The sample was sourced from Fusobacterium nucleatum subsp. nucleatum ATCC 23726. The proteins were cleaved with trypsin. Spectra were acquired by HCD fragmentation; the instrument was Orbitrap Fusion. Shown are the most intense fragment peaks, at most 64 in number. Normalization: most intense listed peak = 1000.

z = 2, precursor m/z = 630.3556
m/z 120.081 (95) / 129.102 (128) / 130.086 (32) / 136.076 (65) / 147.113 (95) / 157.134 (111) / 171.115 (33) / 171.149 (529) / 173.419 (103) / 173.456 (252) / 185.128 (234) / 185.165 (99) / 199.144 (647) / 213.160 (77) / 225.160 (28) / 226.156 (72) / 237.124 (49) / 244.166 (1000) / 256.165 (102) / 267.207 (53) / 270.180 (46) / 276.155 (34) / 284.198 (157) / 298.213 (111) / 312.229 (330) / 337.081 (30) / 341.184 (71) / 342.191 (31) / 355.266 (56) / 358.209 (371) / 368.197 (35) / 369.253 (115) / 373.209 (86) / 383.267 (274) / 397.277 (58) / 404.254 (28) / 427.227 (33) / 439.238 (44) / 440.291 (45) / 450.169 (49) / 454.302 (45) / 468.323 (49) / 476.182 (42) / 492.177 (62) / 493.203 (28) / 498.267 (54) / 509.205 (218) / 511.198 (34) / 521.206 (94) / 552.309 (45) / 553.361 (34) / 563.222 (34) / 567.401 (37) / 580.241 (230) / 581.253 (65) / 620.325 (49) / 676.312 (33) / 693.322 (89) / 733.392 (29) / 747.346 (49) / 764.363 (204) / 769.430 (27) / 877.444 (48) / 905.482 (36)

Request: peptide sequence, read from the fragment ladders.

The precursor ion at m/z 630.3556 carries charge 2+, so its neutral mass is 1258.697 Da.

y-ion series, C-terminus onward, starting at 19.018 (water plus a proton):
y1 147.113: +128.095 = K
y2 244.166: +97.053 = P
y3 358.209: +114.043 = N
y4 509.205: +150.996 = C(+47.98)
y5 580.241: +71.036 = A
y6 693.322: +113.081 = L/I
y7 764.363: +71.041 = A
y8 877.444: +113.081 = L/I
From the last y ion to the whole peptide (MH+): 382.26 = a gap, not read here

b ions: N-terminus first, starting mass one proton (1.007):
b2 199.144: +198.137 = possibly V + V
b3 312.229: +113.085 = L/I
b4 383.267: +71.038 = A

So far the sequence reads (198.137 Da)LALALAC[+47.9847]NPK, with masses in place of the unread parts. Each L may be isoleucine.

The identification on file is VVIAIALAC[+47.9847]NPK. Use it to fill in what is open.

198.137 = VV (calculated 198.137)
Total: 1258.696 Da calculated, 1258.697 Da from the precursor.

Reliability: high, 90%
Fragment annotation: 129.102 is y1-H2O | 130.086 is y1-NH3 | 147.113 is y1 | 157.134 is internal IA-CO | 171.149 is a2 | 185.128 is internal IA | 185.165 is internal VI-CO | 199.144 is b2 | 213.160 is internal VI | 226.156 is y2-H2O | 244.166 is y2 | 256.165 is internal AIA | 284.198 is internal VIA | 298.213 is internal IAI | 312.229 is b3 | 337.081 is internal AC[+47.9847]N | 341.184 is y3-NH3 | 358.209 is y3 | 369.253 is internal IAIA | 383.267 is b4 | 450.169 is internal LAC[+47.9847]N | 492.177 is y4-NH3 | 509.205 is y4 | 580.241 is y5 | 693.322 is y6 | 764.363 is y7 | 877.444 is y8